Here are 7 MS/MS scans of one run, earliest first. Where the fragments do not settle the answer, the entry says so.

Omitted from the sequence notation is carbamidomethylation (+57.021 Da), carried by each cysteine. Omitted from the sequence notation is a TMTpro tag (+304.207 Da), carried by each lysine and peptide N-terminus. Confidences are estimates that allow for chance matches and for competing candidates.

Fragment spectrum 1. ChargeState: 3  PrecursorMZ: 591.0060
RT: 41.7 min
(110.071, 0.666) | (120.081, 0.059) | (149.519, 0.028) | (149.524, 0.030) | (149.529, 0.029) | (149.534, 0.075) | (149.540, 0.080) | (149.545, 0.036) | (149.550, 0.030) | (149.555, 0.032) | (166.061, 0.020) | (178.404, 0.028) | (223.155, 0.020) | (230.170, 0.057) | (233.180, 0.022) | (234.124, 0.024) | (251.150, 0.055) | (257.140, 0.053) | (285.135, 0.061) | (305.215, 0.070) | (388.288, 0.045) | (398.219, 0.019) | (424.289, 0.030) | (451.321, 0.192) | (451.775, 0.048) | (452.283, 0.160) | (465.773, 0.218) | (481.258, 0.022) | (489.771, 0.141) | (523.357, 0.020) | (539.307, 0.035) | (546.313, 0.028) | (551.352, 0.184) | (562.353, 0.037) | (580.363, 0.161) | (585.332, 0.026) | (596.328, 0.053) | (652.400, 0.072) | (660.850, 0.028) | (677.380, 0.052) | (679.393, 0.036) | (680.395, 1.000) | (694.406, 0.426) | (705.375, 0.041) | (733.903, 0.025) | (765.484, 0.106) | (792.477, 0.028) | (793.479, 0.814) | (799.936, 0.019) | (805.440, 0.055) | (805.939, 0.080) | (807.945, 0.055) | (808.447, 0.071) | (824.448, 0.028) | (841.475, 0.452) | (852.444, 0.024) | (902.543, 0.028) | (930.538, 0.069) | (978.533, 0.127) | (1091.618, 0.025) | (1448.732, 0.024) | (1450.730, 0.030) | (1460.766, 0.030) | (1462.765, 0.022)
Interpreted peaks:
451.321  y1+ +K
580.363  y2+ +E
694.406  y3+ +N
841.475  y4+ +F
978.533  y5+ +H
489.771  y5++
1091.618  y6+ +I
546.313  y6++
452.283  b1+ +F
551.352  b2+ +V
680.395  b3+ +E
793.479  b4+ +I
930.538  b5+ +H
465.773  b5++
539.307  b6++ +F
596.328  b7++ +N
660.850  b8++ +E
562.353  y2-H2O+
677.380  y3-NH3+
824.448  y4-NH3+
481.258  y5-NH3++
424.289  a1+
523.357  a2+
652.400  a3+
765.484  a4+
902.543  a5+
585.332  precursor-NH3+++
223.155  IH-CO internal
251.150  IH internal
257.140  HF-CO internal
285.135  HF internal
398.219  IHF internal
110.071  Imm-H
120.081  Imm-F
305.215  whole tag
Rank 1: FVEIHFNEK [0.99]
Explained intensity: 83%

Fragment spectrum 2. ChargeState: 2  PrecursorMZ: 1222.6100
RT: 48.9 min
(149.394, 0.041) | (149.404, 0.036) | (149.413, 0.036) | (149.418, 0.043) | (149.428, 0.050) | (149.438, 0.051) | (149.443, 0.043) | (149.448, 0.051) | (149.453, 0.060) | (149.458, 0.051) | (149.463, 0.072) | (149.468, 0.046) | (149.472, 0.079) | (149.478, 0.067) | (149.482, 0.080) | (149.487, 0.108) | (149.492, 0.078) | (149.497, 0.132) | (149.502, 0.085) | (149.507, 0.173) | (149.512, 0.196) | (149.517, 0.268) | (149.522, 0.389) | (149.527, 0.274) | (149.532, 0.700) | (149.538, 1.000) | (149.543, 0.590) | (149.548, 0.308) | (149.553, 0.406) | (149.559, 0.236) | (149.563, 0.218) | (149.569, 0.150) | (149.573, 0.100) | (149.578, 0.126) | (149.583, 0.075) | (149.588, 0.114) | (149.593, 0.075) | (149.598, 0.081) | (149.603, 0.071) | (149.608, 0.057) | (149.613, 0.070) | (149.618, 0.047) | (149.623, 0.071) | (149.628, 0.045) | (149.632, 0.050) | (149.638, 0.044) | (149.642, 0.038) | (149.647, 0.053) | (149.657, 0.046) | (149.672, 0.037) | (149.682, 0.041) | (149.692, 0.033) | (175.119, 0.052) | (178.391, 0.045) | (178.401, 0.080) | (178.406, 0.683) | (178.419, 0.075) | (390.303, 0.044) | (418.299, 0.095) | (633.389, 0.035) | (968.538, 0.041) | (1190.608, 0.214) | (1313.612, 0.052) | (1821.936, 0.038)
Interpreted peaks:
175.119  y1+ +R
418.299  b1+ +I
633.389  b4+ +SGA
968.538  b7+ +TFS
1313.612  y13-CH4SO+
390.303  a1+
1190.608  precursor-CH4SO++
Rank 1: ISGATFSVGSGSVYAYGVM(+15.99)DR [0.60]

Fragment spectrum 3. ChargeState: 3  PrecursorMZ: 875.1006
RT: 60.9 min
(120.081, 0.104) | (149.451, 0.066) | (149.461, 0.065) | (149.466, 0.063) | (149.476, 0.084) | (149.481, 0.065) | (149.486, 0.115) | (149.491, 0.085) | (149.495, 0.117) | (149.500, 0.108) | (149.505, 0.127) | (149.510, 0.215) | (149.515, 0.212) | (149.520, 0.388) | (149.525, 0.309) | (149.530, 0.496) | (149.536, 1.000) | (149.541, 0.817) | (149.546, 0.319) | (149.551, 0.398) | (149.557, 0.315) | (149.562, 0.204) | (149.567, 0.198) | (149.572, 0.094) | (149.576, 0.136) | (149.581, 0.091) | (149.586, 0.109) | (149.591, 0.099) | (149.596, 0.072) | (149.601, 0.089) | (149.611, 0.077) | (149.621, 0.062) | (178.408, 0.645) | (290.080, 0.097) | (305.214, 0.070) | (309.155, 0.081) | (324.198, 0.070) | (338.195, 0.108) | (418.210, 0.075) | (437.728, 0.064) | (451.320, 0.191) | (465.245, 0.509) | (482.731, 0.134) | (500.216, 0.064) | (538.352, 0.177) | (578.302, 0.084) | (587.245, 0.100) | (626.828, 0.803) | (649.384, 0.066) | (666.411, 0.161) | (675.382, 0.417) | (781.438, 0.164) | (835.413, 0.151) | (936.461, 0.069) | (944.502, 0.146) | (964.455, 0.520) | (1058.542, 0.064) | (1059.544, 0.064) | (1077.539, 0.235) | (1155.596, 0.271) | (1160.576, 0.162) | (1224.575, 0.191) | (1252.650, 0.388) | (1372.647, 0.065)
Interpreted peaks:
451.320  y1+ +K
538.352  y2+ +S
666.411  y3+ +Q
781.438  y4+ +D
944.502  y5+ +Y
1058.542  y6+ +N
1155.596  y7+ +P
578.302  y7++
1252.650  y8+ +P
626.828  y8++
465.245  b1+ +C
675.382  b3+ +PL
835.413  b4+ +C
964.455  b5+ +E
1077.539  b6+ +L
1224.575  b7+ +M(+15.99)
649.384  y3-NH3+
1160.576  b7-CH4SO+
936.461  a5+
309.155  PPN internal
500.216  PLCE internal
587.245  PPNYD internal
120.081  Imm-F
305.214  whole tag
1059.544  y6+ isotope
Rank 1: CPLCELM(+15.99)FPPNYDQSK [0.99]
Explained intensity: 40%

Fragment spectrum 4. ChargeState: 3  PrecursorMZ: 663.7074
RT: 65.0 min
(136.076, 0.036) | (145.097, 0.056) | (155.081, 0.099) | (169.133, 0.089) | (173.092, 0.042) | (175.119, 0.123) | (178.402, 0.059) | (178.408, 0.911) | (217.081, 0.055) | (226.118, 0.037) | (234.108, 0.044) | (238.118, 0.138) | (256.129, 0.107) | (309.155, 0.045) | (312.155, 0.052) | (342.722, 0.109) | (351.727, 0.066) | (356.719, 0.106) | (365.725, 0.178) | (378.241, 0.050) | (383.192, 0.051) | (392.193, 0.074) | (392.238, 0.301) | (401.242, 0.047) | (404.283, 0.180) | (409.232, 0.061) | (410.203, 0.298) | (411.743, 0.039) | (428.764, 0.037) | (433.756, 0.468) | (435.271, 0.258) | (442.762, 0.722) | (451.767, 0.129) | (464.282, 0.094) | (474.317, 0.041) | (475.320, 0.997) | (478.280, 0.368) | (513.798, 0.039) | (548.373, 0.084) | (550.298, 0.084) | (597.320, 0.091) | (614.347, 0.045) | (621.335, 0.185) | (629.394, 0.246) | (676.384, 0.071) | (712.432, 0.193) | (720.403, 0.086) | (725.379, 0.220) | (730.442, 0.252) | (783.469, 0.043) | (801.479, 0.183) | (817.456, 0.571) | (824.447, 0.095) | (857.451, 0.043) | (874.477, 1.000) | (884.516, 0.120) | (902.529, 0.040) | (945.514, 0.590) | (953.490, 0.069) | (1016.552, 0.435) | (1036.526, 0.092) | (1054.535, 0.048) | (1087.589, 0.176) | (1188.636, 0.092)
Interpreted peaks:
175.119  y1+ +R
435.271  y3+ +LF
550.298  y4+ +D
621.335  y5+ +A
720.403  y6+ +V
817.456  y7+ +P
409.232  y7++
874.477  y8+ +G
945.514  y9+ +A
1016.552  y10+ +A
1087.589  y11+ +A
1188.636  y12+ +T
404.283  b1+ +V
475.320  b2+ +A
629.394  b4+ +PG
730.442  b5+ +T
801.479  b6+ +A
902.529  b7+ +T
857.451  y8-NH3+
712.432  b5-H2O+
783.469  b6-H2O+
884.516  b7-H2O+
145.097  TA-CO internal
155.081  PG internal
173.092  TA internal
226.118  APG internal
238.118  PGT-H2O internal
256.129  PGT internal
383.192  PVAD internal
Rank 1: VAPGTATAAAGPVADLFR [0.99]
Explained intensity: 55%

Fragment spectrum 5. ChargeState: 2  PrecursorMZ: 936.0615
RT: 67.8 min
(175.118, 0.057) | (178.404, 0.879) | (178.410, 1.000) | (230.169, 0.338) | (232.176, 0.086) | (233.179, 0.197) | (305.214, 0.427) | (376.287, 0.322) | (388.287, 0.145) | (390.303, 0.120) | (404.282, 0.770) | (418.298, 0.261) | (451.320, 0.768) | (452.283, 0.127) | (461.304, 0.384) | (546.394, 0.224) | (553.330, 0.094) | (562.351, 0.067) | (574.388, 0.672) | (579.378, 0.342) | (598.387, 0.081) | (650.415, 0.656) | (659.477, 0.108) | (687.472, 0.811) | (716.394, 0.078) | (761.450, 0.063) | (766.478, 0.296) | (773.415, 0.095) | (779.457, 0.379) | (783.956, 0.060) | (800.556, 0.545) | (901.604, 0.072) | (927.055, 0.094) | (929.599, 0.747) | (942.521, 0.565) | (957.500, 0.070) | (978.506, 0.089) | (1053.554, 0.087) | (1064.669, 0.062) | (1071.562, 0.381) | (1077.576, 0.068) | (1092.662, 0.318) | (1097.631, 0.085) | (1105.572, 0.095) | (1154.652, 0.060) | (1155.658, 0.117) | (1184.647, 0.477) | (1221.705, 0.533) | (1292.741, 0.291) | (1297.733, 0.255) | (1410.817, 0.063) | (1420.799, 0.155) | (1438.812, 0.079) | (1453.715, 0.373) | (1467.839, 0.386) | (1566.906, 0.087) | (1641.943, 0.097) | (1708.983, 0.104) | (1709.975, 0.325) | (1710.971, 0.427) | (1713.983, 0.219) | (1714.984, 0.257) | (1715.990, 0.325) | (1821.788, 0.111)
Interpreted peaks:
451.320  y1+ +K
579.378  y2+ +Q
650.415  y3+ +A
779.457  y4+ +E
942.521  y5+ +Y
1071.562  y6+ +E
1184.647  y7+ +L
1297.733  y8+ +L
1410.817  y9+ +L
1467.839  y10+ +G
404.282  b1+ +V
461.304  b2+ +G
574.388  b3+ +L
687.472  b4+ +L
800.556  b5+ +L
929.599  b6+ +E
1092.662  b7+ +Y
1221.705  b8+ +E
1292.741  b9+ +A
1420.799  b10+ +Q
562.351  y2-NH3+
761.450  y4-H2O+
1053.554  y6-H2O+
376.287  a1+
546.394  a3+
659.477  a4+
901.604  a6+
1064.669  a7+
927.055  precursor-H2O++
305.214  whole tag
Rank 1: VGLLLEYEAQK [0.99]
Explained intensity: 61%

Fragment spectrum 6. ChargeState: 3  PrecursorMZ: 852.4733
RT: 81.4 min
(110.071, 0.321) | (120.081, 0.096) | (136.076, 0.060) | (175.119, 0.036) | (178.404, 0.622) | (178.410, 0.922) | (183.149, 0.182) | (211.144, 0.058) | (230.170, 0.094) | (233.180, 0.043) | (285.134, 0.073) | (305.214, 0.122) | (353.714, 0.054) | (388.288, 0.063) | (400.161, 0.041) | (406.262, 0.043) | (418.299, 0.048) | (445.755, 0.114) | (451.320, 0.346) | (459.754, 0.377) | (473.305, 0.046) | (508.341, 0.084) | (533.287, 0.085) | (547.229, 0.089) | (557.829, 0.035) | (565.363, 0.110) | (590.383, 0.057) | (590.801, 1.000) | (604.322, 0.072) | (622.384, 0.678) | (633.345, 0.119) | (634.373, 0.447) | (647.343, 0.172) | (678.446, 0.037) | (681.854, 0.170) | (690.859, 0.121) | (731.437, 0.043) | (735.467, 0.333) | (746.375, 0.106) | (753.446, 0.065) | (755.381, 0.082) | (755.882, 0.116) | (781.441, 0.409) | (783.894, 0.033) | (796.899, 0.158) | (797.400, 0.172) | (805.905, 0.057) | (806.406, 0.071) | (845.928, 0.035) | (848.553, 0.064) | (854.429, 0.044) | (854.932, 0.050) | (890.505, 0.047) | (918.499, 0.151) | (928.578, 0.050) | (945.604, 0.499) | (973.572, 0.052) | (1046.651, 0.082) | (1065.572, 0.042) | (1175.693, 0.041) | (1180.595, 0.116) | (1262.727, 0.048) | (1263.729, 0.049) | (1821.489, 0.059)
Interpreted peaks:
451.320  y1+ +K
565.363  y2+ +N
622.384  y3+ +G
735.467  y4+ +I
848.553  y5+ +I
945.604  y6+ +P
473.305  y6++
1046.651  y7+ +T
1175.693  y8+ +E
1262.727  y9+ +S
406.262  b1+ +T
634.373  b3+ +LD
781.441  b4+ +F
918.499  b5+ +H
459.754  b5++
1065.572  b6+ +F
533.287  b6++
1180.595  b7+ +D
590.801  b7++
647.343  b8++ +I
690.859  b9++ +S
755.381  b10++ +E
805.905  b11++ +T
854.429  b12++ +P
928.578  y6-NH3+
681.854  b9-H2O++
746.375  b10-H2O++
796.899  b11-H2O++
753.446  a4+
890.505  a5+
183.149  PI-CO internal
211.144  PI internal
285.134  FH internal
400.161  DFH internal
547.229  DFHF internal
110.071  Imm-H
120.081  Imm-F
305.214  whole tag
755.882  b10++ isotope
797.400  b11-H2O++ isotope
806.406  b11++ isotope
854.932  b12++ isotope
1263.729  y9+ isotope
Rank 1: TLDFHFDISETPIIGNK [0.99]
Explained intensity: 73%

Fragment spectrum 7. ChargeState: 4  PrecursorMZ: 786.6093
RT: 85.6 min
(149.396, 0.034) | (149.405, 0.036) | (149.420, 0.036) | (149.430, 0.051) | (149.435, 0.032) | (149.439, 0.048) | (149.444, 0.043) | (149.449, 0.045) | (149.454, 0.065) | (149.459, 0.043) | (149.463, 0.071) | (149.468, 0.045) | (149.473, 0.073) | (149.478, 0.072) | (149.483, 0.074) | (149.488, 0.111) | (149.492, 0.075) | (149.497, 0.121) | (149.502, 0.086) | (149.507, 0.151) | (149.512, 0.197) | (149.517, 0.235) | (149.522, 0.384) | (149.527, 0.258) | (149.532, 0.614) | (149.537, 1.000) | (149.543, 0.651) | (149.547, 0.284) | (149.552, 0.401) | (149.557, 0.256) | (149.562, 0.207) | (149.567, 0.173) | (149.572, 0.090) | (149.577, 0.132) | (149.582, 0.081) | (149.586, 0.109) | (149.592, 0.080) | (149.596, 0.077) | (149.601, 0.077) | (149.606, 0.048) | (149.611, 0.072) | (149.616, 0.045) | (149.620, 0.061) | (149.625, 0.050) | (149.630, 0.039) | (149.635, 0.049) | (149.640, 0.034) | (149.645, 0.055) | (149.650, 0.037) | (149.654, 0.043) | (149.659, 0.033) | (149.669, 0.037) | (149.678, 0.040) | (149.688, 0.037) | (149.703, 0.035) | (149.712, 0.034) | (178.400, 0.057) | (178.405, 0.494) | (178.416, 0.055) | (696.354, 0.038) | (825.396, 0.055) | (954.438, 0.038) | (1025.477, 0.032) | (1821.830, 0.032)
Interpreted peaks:
696.354  b3+ +FED
825.396  b4+ +E
954.438  b5+ +E
1025.477  b6+ +A
Rank 1: FEDEEAQAVYWHSSAHIM(+15.99)GEAMER [0.35]; alternatively FEDEEAQAVYWHSSAHIMGEAM(+15.99)ER [0.25]

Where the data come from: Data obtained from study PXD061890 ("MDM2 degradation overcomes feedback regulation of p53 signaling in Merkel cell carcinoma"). The material is from Homo sapiens. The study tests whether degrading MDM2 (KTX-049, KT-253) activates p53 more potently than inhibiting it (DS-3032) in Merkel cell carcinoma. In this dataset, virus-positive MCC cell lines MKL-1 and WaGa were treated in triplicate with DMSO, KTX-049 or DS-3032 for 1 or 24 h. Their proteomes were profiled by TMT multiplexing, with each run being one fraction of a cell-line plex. Cells lysed in 8 M urea/EPPS, reduced (TCEP), alkylated (iodoacetamide), methanol-chloroform precipitated, trypsin digested, TMT labelled and fractionated; analysed on Orbitrap Fusion Lumos. The proteins underwent trypsin digestion. Acquisition details: instrument Orbitrap Fusion Lumos, fragmentation HCD.